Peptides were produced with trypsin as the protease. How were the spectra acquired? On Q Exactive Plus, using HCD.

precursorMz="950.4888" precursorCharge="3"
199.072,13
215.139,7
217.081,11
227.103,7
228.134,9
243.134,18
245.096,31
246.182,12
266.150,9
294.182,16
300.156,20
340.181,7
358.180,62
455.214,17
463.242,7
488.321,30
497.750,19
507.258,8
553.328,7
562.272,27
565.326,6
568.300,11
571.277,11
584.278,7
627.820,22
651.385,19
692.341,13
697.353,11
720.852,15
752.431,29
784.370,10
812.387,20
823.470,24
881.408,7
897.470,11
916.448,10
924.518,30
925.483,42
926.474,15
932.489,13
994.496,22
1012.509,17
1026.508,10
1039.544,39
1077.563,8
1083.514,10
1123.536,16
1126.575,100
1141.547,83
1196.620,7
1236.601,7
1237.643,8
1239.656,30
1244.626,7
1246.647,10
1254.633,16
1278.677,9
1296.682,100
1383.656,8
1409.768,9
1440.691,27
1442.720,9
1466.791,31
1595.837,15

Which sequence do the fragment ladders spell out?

Precursor record: m/z 950.4888 | charge 3+ | neutral mass 2848.445 Da.

The y series is read from the C-terminus and starts from water plus a proton (19.018):
y2 246.182: +227.164 = a gap (could be K + V, in either order)
y? 488.321: +242.139 = a gap (could be E + L/I, or K + N, in either order)
y? 651.385: +163.064 = Y
y? 752.431: +101.046 = T
y? 823.470: +71.039 = A
y? 924.518: +101.048 = T
y? 1039.544: +115.026 = D
y? 1126.575: +87.031 = S
y? 1239.656: +113.081 = L/I
y? 1296.682: +57.026 = G
y? 1409.768: +113.086 = L/I
y? 1466.791: +57.023 = G
y? 1595.837: +129.046 = E
Intact peptide (MH+) less the final y ion: 1253.61 = a gap, not read here

b series, reading in from the N-terminus, initial value a proton (1.007):
b2 245.096: +244.089 = a gap (could be D + E, or M(+15.99) + P, in either order)
b3 358.180: +113.084 = L/I
b5 584.278: +226.098 = a gap (could be E + P, in either order)
b6 697.353: +113.075 = L/I
b7 812.387: +115.034 = D
b9 1012.509: +200.122 = a gap (could be L/I + S, or T + V, in either order)
b10 1141.547: +129.038 = E
b11 1254.633: +113.086 = L/I
b13 1440.691: +186.058 = a gap (could be A + D, or E + G, in either order)

What the steps support is [gap 244.089]L[gap 226.098]LD[gap 200.122]ELEGLGLSDTATY[gap 242.139][gap 227.164]; they leave the rest open. Mass does not tell L from I, so L stands for either.

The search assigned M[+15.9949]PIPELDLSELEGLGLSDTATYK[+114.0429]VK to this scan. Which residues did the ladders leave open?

244.089 = M[+15.9949]P (calculated 244.088)
226.098 = PE (calculated 226.095)
200.122 = LS (calculated 200.116)
242.139 = K[+114.0429] (calculated 242.138)
227.164 = VK (calculated 227.163)
Peptide mass: 2848.442 Da (calculated).

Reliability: 95%
Assignments: y9 at 1126.575; y11 at 1296.682; b10 at 1141.547; b3 at 358.180; y8 at 1039.544; y13 at 1466.791; b2 at 245.096; y3 at 488.321; y7 at 924.518; y10 at 1239.656; y5 at 752.431; b13 at 1440.691; y6 at 823.470; b9-H2O at 994.496; b7 at 812.387; LEG internal at 300.156; y4 at 651.385; EL internal at 243.134; PELD internal at 455.214; b9 at 1012.509; b10-H2O at 1123.536; b3-CH4SO at 294.182; b11 at 1254.633; y14 at 1595.837; SE-H2O internal at 199.072; y2 at 246.182; PELDL internal at 568.300; b6 at 697.353; SE internal at 217.081; y22++ at 1246.647; GLG internal at 228.134; y12 at 1409.768; y11-H2O at 1278.677; y22-H2O++ at 1237.643; TYK[+114.0429] internal at 507.258; b5 at 584.278; EL-CO internal at 215.139; PE internal at 227.103